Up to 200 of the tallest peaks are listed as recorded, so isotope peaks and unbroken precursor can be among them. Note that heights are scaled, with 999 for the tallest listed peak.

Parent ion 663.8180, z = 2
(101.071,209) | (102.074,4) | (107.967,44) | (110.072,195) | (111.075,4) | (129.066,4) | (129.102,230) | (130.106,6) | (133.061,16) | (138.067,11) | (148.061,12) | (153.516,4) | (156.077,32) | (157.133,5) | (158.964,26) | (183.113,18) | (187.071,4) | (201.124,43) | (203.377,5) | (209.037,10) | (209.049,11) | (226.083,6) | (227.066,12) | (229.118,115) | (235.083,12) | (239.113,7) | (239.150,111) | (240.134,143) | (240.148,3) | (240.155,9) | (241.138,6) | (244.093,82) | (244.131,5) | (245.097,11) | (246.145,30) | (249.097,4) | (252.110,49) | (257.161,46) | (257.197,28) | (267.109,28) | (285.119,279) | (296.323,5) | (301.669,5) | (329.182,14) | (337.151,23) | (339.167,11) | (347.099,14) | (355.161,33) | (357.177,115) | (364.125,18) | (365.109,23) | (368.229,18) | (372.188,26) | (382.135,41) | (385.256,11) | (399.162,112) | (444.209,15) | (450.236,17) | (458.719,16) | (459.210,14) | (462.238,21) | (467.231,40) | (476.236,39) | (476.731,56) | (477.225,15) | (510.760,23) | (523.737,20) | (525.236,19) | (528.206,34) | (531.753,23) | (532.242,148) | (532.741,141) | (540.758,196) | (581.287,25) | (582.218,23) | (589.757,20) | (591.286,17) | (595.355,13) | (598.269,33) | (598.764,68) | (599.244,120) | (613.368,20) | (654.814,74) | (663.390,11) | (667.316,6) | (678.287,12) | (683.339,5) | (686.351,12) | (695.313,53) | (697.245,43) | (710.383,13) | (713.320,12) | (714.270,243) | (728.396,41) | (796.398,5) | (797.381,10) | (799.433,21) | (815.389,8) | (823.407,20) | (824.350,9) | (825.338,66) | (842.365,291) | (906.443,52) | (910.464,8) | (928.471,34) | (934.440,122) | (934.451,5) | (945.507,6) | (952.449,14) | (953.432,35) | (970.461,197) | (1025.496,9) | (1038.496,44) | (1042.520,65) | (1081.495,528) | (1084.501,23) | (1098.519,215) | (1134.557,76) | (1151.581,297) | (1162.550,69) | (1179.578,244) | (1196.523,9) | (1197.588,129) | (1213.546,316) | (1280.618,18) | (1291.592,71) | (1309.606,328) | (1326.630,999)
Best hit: IDQKKDAENHE
Estimated confidence: firm, 99%
Mods: none
Theoretical neutral mass: 1325.6212 Da
Precursor mass error: +0.2 ppm
Explained intensity: 70%
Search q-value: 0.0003
Source protein: Nuclear migration protein nudC (NUDC, Q9Y266)
Protein positions: 119-129
Organism: Homo sapiens
Measured neutral mass: 1325.621 Da
Order taken from the database: none
Interpreted peaks: prec = 1326.630, y9-17 = 1081.495, y10 = 1213.546, a10 = 1151.581, y7 = 842.365, y2 = 285.119, b10 = 1179.578, y6 = 714.270, y9 = 1098.519, immonium Q = 101.071, y8 = 970.461, y9-18(2+) = 540.758, immonium H = 110.072, y5 = 599.244, b3 = 357.177, b2 = 229.118, y3 = 399.162, internal DQ = 244.093, prec-18(2+) = 654.814, b10-17 = 1162.550, y10-17(2+) = 598.764, y7-17 = 825.338, b9 = 1042.520, y8-18(2+) = 476.731, internal NH = 252.110, internal QK = 257.161, a2 = 201.124, y6-17 = 697.245, y3-17 = 382.135, b6 = 728.396, y8-17 = 953.432, b8 = 928.471, y4 = 528.206, y10-18(2+) = 598.269, internal KK = 257.197, y2-18 = 267.109, internal DQK = 372.188, b10-18(2+) = 581.287, y5-17 = 582.218, b7 = 799.433, b5 = 613.368, y8-17(2+) = 477.225, internal KDAE = 444.209, y8-18 = 952.449, a3 = 329.182, b5-18 = 595.355, b6-18 = 710.383, y1 = 148.061, internal QKK = 385.256, b3-18 = 339.167, internal DQ 13C = 245.097, y7-18 = 824.350, b9-17 = 1025.496, y10-17 = 1196.523, b8-18 = 910.464, internal KD = 244.131, internal DA = 187.071, immonium H 13C = 111.075, immonium Q 13C = 102.074

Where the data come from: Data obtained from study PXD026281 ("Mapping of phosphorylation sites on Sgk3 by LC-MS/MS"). The sample comes from Homo sapiens. The sample: strain: HEK 293T cells (expression host); material: purified recombinant Sgk3 protein; extract: GluC digest. Proteolytic enzyme: Glu-C. Instrument | Q Exactive. The peak lists were processed by MaxQuant, which moves fragments of known charge to their 1+ m/z.